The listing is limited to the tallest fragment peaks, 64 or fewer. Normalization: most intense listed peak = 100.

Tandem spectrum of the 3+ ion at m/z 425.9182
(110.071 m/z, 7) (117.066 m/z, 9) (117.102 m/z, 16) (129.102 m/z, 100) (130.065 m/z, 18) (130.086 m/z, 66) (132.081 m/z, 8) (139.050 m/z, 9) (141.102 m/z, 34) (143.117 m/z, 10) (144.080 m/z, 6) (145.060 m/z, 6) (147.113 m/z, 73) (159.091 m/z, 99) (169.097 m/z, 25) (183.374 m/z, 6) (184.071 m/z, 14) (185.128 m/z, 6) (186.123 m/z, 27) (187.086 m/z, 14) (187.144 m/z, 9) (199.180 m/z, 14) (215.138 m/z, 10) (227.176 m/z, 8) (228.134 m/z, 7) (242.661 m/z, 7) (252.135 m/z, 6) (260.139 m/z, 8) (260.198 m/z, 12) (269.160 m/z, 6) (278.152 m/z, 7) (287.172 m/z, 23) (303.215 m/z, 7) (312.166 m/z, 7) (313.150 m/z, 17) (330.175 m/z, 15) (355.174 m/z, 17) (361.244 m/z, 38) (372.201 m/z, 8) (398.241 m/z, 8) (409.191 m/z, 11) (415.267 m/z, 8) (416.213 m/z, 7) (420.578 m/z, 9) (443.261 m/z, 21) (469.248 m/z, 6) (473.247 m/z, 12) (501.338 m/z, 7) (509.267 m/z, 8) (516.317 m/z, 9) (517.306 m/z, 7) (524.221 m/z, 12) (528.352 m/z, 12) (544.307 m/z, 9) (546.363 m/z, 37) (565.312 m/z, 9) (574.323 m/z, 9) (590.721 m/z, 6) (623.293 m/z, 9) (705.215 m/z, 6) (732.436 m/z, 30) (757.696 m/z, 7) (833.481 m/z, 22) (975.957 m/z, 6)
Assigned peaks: 117.066 = int. GS-CO, 129.102 = y1-H2O, 130.086 = y1-NH3, 145.060 = int. GS, 147.113 = y1, 159.091 = Imm-W, 169.097 = b2-NH3, 186.123 = b2, 187.144 = int. LT-CO, 215.138 = int. LT, 260.198 = y2, 269.160 = int. K[Carbamidomethyl]T-H2O, 287.172 = int. K[Carbamidomethyl]T, 312.166 = b4-H2O, 313.150 = b4-NH3, 330.175 = b4, 361.244 = y3, 372.201 = int. WK[Carbamidomethyl], 415.267 = a5, 443.261 = b5, 473.247 = int. TWK[Carbamidomethyl], 516.317 = a6, 528.352 = y4-H2O, 544.307 = b6, 546.363 = y4, 565.312 = b10++, 574.323 = y10++, 732.436 = y5, 833.481 = y6
Best hit: KGSGLTWK[Carbamidomethyl]TLK (90%)
Molecular formula: C58H98N16O16
Calculated monoisotopic mass: 1274.7347 Da
Intensity explained: 68%
Backbone bonds with an ion: 9 of 10
Precursor neutral mass: 1274.733 Da

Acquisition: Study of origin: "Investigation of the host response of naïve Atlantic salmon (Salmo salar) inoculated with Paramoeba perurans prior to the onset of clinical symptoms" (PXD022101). Sample source (organism): Salmo salar. Conditions of this sample: material: blood serum. The enzyme used for digestion was trypsin. These are HCD spectra acquired on Q Exactive.